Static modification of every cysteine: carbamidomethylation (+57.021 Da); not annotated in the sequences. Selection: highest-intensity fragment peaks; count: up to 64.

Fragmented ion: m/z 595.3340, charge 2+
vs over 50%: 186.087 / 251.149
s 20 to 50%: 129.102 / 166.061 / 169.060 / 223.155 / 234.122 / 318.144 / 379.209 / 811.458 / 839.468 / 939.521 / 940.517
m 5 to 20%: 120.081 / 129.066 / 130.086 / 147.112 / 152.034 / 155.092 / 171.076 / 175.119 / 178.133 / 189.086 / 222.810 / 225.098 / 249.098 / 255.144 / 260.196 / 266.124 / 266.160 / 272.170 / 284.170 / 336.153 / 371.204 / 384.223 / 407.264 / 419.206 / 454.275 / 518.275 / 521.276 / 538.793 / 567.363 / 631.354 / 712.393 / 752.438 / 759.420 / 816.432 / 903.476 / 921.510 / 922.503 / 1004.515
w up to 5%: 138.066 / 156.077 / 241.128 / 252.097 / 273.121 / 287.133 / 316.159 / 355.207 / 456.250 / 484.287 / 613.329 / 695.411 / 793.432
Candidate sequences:
1. LHQVVELSHK (confident, 99%)
Mods: none
Molecular formula: C53H88N16O15
Error: -6.8 ppm
Backbone bonds with an ion: 9 of 9
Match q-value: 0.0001
Protein: Mitotic checkpoint serine/threonine-protein kinase BUB1 (Bub1, O08901)
Protein positions: 299-308
Observed mass: 1188.653 Da
Residues whose order the peaks leave open: none
Fragment assignments: 129.102 y1-H2O, 130.086 y1-NH3, 147.112 y1, 223.155 a2, 251.149 b2, 266.160 y2-H2O, 284.170 y2, 371.204 y3, 379.209 b3, 484.287 y4, 538.793 y9²⁺, 613.329 y5, 712.393 y6, 811.458 y7, 921.510 y8-H2O, 922.503 y8-NH3, 939.521 y8
Further peaks fit a co-eluting peptide: GQTSGQIVM(+15.99)PR, charge 2, m/z 595.30; its peaks: 175.119 y1, 186.087 b2, 272.170 y2, 287.133 b3, 419.206 y3, 518.275 y4, 631.354 y5, 759.420 y6, 816.432 y7, 1004.515 y9

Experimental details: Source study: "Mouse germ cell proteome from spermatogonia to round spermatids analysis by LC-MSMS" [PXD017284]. The sample is from Mus musculus. Peptides were produced with trypsin as the protease. Instrument used: Q Exactive HF. Fragmentation used: HCD.